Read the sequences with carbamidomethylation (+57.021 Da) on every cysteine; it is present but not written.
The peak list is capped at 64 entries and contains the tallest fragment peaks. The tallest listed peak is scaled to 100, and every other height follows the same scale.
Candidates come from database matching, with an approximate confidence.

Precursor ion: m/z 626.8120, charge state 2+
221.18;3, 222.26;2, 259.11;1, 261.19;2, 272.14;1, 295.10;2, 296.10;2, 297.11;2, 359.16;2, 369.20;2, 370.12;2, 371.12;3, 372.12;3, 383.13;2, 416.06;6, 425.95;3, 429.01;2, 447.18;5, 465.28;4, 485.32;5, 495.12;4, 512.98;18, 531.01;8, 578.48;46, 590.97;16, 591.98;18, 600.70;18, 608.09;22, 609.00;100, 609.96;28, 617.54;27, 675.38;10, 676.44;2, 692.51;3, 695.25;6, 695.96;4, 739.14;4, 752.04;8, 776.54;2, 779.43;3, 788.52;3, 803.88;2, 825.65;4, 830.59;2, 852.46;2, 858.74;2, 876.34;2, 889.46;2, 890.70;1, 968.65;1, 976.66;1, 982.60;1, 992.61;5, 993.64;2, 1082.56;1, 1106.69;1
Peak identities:
261.19: y2
675.38: y6
788.52: y7
889.46: y8
465.28: b4
578.48: b5
692.51: b6
779.43: b7
992.61: b9
447.18: b4-H2O
617.54: precursor-H2O^2
676.44: y6 13C
993.64: b9 13C
First choice: [+42.0106]-SFSTINSNVNK
Chance of being right: 0.99
Modifications: acetylation on the N-terminus
Elemental formula: C53H85N15O20
Calculated monoisotopic mass: 1251.6095 Da
Matched intensity: 26%
Bond coverage: 6 of 10
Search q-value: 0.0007
Neutral mass: 1251.609 Da
Order not fixed by the main ion series: S1-S3, N8-V9, N10-K11

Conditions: Species sampled: Saccharomyces cerevisiae. The study asks whether the histone H3K4 methyltransferase complex SET1C/COMPASS interacts with and methylates the SWI/SNF remodeler subunit Snf2 in vivo. GFP-tagged Snf2 was affinity-purified with GFP nanobodies from wild-type and set1 deletion yeast strains (three biological replicates each, plus untagged controls), and co-purifying proteins and modifications were identified by LC-MS/MS. Conditions of this sample: material: Snf2-GFP affinity purification; extract: GFP nanobody pull-down, in-gel trypsin digest. Proteolysis was carried out with trypsin. Measured on Orbitrap Fusion. Expect fragment mass errors of up to 0.5 m/z.